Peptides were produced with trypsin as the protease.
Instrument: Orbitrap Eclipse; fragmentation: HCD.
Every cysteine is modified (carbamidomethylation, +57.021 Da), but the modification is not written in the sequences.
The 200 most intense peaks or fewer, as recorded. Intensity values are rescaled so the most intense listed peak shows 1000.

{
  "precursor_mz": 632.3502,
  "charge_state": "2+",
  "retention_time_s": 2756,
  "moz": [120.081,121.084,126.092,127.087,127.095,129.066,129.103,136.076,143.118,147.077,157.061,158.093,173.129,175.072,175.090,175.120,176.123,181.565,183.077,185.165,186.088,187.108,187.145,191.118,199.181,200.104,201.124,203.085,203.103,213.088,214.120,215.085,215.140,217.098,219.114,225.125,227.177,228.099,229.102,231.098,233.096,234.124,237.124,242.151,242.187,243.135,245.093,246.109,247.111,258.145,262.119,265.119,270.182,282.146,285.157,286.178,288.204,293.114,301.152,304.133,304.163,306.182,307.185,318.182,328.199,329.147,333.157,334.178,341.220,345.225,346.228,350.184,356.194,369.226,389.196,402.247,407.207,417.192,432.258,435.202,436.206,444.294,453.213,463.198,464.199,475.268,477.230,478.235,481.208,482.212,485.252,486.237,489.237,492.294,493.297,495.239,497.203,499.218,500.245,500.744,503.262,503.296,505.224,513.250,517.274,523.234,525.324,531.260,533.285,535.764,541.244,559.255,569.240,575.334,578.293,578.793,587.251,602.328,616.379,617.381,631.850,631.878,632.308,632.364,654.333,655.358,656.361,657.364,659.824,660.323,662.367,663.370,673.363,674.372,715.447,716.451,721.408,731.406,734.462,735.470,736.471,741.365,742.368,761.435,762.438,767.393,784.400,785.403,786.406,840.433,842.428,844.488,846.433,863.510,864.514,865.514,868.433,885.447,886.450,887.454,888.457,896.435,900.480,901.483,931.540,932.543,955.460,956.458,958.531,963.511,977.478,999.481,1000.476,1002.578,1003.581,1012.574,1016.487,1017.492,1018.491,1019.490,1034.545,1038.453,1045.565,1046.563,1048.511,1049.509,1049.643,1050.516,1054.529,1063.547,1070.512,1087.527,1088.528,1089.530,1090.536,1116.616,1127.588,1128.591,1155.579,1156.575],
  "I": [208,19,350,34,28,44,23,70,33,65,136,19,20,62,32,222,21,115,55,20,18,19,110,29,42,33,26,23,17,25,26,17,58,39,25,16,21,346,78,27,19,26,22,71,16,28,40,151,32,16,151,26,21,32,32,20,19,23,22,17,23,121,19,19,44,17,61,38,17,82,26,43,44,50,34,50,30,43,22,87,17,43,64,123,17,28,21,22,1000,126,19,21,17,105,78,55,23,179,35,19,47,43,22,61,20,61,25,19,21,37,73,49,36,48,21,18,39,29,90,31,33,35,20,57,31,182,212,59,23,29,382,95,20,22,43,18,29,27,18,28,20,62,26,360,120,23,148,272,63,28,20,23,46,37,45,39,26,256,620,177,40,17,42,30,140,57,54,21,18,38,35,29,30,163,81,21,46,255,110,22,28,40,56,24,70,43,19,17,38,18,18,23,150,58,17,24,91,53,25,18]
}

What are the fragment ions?
175.120 is y1, 345.225 is y2, 444.294 is y3, 575.334 is y4, 662.367 is y5, 761.435 is y6, 931.540 is y7, 1002.578 is y8, 1116.616 is y9, 262.119 is b2, 333.157 is b3, 503.262 is b4, 602.328 is b5, 158.093 is y1-NH3, 328.199 is y2-NH3, 245.093 is b2-NH3, 485.252 is b4-H2O, 486.237 is b4-NH3, 234.124 is a2, 475.268 is a4, 341.220 is AK(+42.01)V internal, 356.194 is NAK(+42.01) internal, 120.081 is imm F, 126.092 is imm K(ac)-NH3, 143.118 is imm K(ac), 121.084 is imm F isotope, 127.095 is imm K(ac)-NH3 isotope, 176.123 is y1 isotope, 346.228 is y2 isotope, 663.370 is y5 isotope, 762.438 is y6 isotope, 932.543 is y7 isotope, 1003.581 is y8 isotope

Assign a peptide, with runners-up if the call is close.
FNAK(+42.01)VSMVK(+42.01)R [fairly high, 90%]

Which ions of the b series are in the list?
b2, b3, b4 and b5.